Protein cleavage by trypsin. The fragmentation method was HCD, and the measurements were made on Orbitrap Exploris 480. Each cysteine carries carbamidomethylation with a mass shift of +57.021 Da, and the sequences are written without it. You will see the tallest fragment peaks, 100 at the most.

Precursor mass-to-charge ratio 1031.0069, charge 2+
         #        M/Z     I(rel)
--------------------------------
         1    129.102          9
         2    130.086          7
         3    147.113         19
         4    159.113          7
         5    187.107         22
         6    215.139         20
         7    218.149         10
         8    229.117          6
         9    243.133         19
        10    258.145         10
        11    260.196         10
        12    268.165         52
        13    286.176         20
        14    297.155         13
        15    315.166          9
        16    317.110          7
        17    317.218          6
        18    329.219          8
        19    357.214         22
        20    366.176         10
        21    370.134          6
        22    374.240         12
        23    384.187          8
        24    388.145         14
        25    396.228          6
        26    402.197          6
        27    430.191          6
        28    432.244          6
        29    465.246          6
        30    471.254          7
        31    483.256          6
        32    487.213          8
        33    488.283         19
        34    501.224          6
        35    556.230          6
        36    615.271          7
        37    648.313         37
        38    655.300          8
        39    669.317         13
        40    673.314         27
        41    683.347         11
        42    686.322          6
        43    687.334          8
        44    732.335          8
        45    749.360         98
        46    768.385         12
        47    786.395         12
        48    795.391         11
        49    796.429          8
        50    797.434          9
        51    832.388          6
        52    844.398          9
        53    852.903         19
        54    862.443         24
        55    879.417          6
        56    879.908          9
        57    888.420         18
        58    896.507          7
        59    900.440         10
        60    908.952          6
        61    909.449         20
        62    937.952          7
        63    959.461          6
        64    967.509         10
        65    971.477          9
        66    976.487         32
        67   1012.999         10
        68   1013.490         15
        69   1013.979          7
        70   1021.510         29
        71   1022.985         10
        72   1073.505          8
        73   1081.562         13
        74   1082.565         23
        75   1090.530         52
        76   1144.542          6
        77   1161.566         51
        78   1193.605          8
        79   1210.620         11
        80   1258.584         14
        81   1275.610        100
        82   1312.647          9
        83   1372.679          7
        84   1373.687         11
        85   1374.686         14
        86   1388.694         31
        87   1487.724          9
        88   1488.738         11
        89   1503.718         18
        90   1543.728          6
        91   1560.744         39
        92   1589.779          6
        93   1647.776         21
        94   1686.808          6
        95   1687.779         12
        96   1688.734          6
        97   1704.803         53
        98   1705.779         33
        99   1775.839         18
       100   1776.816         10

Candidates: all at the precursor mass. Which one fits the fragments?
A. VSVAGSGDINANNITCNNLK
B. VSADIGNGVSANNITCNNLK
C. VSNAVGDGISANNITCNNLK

Answer: A

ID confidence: 99%
Identified fragments:
m/z 129.102: y1-H2O
m/z 130.086: y1-NH3
m/z 147.113: y1
m/z 159.113: a2
m/z 187.107: b2
m/z 215.139: int IT
m/z 229.117: int DI
m/z 258.145: int SVA
m/z 260.196: y2
m/z 268.165: b3-H2O
m/z 286.176: b3
m/z 315.166: int SVAG
m/z 317.110: int GSGD
m/z 329.219: a4
m/z 357.214: b4
m/z 374.240: y3
m/z 396.228: b5-H2O
m/z 471.254: y4-NH3
m/z 483.256: b6-H2O
m/z 488.283: y4
m/z 648.313: y5
m/z 655.300: b8-H2O
m/z 673.314: b8
m/z 732.335: y6-NH3
m/z 749.360: y6
m/z 768.385: b9-H2O
m/z 786.395: b9
m/z 852.903: y16^2
m/z 862.443: y7
m/z 879.417: y17-H2O^2
m/z 879.908: y17-NH3^2
m/z 888.420: y17^2
m/z 900.440: b10
m/z 937.952: y18^2
m/z 959.461: y8-NH3
m/z 971.477: b11
m/z 976.487: y8
m/z 1073.505: y9-NH3
m/z 1090.530: y9
m/z 1144.542: y10-NH3
m/z 1161.566: y10
m/z 1258.584: y11-NH3
m/z 1275.610: y11
m/z 1312.647: b14
m/z 1388.694: y12
m/z 1503.718: y13
m/z 1543.728: y14-NH3
m/z 1560.744: y14
m/z 1647.776: y15
m/z 1687.779: b17
m/z 1704.803: y16
m/z 1775.839: y17
Probably co-isolated: EILDTNYQGEVINHDVAK/2 at m/z 1029.51, with y2 218.149, b2 243.133, y3 317.218, y4 432.244, y6 683.347, y7 796.429, y10 1081.562, y12 1372.679